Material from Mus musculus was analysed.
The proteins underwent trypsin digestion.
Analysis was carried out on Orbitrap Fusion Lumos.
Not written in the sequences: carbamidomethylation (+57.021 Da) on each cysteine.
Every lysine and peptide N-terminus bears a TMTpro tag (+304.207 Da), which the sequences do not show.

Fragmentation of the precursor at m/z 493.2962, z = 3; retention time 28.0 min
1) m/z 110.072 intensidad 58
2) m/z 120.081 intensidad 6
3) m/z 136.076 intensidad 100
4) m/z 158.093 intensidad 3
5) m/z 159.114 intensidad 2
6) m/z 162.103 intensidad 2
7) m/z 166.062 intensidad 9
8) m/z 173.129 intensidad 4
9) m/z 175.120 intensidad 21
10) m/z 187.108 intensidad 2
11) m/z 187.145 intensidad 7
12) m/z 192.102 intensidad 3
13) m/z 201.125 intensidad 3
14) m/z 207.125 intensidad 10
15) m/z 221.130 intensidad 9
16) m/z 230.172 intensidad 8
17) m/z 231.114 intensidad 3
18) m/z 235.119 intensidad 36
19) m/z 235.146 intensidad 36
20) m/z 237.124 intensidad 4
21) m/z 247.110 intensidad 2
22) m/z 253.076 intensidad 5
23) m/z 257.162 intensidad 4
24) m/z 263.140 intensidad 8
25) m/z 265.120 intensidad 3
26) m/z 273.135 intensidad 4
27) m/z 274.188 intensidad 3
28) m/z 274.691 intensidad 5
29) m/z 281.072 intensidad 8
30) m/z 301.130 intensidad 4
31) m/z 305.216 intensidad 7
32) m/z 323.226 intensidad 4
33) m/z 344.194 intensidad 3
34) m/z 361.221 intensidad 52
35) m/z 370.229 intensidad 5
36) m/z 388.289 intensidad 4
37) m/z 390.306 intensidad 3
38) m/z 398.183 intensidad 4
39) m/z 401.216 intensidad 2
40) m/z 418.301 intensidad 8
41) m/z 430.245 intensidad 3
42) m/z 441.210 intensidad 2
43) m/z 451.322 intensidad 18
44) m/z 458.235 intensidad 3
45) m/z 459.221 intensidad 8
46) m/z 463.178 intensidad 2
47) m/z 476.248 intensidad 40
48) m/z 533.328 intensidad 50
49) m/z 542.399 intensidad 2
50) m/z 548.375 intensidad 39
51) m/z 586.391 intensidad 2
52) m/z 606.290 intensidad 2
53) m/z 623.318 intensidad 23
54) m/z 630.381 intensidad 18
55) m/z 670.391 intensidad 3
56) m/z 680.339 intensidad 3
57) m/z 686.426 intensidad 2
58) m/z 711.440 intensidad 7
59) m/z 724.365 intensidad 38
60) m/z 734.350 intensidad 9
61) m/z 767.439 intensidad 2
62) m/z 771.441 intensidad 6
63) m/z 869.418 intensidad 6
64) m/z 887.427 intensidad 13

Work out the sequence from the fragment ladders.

The 3+ precursor ion, m/z 493.2962, has neutral mass 1476.867 Da.

From a start of water plus a proton (19.018), the y ions read from the C-terminal end:
y1 451.322: +432.304 = K(+304.21)
y2 548.375: +97.053 = P
y3 711.440: +163.065 = Y
Intact peptide (MH+) less the final y ion: 766.43 = residues left unassigned

b series | from N-terminus | start H+ (1.007):
b1 418.301: +417.294 = L/I with the terminal +304.21
b2 533.328: +115.027 = D
b3 630.381: +97.053 = P
b4 767.439: +137.058 = H
Spacing between the final b ion and MH+ minus water: 692.42 = residues left unassigned

Matched to LDPHYPK, 1476.859 Da calc. Telling L from I takes more than these masses.

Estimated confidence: 99%
What each peak is: immonium Y (136.076); immonium H (110.072); b2 (533.328); y2 (548.375); PH internal (235.119); y1 (451.322); b3 (630.381); PH-CO internal (207.125); b1 (418.301); whole tag (305.216); y3 (711.440); y2++ (274.691); HY-CO internal (273.135); HY internal (301.130); PHY internal (398.183); a1 (390.306); b4 (767.439)